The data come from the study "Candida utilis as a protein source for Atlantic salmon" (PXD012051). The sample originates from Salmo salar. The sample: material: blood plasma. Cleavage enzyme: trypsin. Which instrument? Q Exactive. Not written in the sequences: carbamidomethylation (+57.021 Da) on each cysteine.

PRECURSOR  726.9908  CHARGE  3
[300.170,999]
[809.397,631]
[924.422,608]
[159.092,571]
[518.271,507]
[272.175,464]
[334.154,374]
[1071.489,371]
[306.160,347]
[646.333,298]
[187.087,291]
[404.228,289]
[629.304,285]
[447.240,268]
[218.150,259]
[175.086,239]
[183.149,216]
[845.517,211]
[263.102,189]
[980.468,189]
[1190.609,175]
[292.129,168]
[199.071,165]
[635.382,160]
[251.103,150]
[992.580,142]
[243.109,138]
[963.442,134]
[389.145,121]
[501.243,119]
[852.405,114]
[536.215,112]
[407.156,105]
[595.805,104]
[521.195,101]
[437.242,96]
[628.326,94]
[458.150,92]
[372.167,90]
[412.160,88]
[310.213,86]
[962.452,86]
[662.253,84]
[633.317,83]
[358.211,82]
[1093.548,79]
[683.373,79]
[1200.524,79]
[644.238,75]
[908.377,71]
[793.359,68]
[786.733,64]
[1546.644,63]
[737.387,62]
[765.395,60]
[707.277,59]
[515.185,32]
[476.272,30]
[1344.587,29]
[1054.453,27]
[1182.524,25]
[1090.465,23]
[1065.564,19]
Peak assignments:
218.150	y(2) +AK
404.228	y(3) +W
518.271	y(4) +N
646.333	y(5) +Q
809.397	y(6) +Y
924.422	y(7) +D
1071.489	y(8) +F
1200.524	y(9) +E
1344.587	y(11) +GS
1546.644	y(13) +SD
300.170	b(2) +LW
447.240	b(3) +F
633.317	b(4) +W
501.243	y(4)-NH3
629.304	y(5)-NH3
1054.453	y(8)-NH3
1182.524	y(9)-H2O
1090.465	b(9)-H2O
272.175	a(2)
243.109	int QN
263.102	int FD
292.129	int YQ
306.160	int WF-CO
334.154	int WF
372.167	int NWA
389.145	int WSD
407.156	int DYQ
521.195	int DYQN
536.215	int FWSD
159.092	imm(W)
Assignment: LWFWSDGSEFDYQNWAK (secure, 99%)
Modified residues: none | Formula: C105H131N23O29 | Intensity explained: 68% | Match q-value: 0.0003 | Order not fixed by the main ion series: L1-W2, S5-D6, G7-S8, A16-K17